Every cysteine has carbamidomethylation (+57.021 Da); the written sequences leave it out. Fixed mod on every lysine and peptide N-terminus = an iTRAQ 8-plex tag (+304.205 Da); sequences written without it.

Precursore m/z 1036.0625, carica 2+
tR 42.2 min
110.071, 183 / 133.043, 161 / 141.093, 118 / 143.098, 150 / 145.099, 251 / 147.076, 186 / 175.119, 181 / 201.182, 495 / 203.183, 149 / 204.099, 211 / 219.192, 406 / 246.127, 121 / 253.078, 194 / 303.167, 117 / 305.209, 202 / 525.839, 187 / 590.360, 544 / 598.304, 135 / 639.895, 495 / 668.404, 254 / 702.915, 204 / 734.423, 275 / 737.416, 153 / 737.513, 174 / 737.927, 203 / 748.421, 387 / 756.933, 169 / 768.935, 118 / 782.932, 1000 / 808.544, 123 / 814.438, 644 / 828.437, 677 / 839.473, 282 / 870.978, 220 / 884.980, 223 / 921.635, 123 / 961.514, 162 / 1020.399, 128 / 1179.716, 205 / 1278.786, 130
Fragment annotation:
ion	m/z
y1	147.076
y2	204.099
y3	303.167
b1	737.513
b2	808.544
b3	921.635
b5	1179.716
b6	1278.786
b6++	639.895
b7++	668.404
b8++	748.421
b9++	828.437
b10++	884.980
imm C(cam)	133.043
tag ion	305.209
Peptide candidates:
1. KALEEVGCCIVGQ - 99%
Elemental formula: C74[13C]14H151N23[15N]2O27S2
Precursor error: +2.0 ppm
Share of listed intensity explained: 35%
Bond coverage: 11 of 12
Species: Penaeus vannamei
Observed mass: 2070.110 Da

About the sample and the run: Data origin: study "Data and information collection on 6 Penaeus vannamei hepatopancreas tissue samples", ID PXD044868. Organism of origin: Penaeus vannamei. Sample conditions: material: hepatopancreas; treatment: white spot syndrome virus infection; time: 12 h post infection. Proteins were cut into peptides with trypsin. What were the spectra measured on? Q Exactive HF.